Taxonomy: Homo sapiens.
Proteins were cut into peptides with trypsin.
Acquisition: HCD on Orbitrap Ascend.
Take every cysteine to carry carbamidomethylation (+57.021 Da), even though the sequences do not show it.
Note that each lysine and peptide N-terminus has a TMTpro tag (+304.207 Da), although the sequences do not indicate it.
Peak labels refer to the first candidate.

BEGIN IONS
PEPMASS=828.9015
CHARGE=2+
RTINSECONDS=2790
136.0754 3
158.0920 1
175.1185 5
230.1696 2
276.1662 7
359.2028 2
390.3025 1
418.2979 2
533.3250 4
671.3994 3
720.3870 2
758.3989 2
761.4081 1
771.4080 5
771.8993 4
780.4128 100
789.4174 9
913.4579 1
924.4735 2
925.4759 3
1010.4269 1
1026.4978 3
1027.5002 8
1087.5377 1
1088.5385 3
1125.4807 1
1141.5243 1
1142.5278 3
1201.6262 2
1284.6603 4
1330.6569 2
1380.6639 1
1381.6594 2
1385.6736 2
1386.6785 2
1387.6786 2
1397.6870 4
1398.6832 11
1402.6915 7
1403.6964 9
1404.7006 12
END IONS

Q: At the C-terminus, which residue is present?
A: R, that is, arginine.

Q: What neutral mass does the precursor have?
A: The expression (m/z − 1.00728) × 2 evaluates to 1655.788 Da.

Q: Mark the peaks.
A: y1 +R = 175.1185, y2 +T = 276.1662, y8 = 1010.4269, b1 +L = 418.2979, b2 +D = 533.3250, b5 +NGG = 761.4081, b6 +Y = 924.4735, b7 +Y = 1087.5377, y1-NH3 = 158.0920, y3-H3PO4 = 359.2028, y9-H3PO4 = 1026.4978, y10-H3PO4 = 1141.5243, a1 = 390.3025, imm Y = 136.0754

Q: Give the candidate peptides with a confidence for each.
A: LDNGGYYIT(+79.97)TR [fairly confident, 95%]

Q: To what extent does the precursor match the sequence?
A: The error is +0.2 ppm, given a calculated m/z of 828.9013.

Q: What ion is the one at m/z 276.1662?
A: The ion y2 gives the peak at m/z 276.1662; it corresponds to the last 2 residues (TR), charge 1+.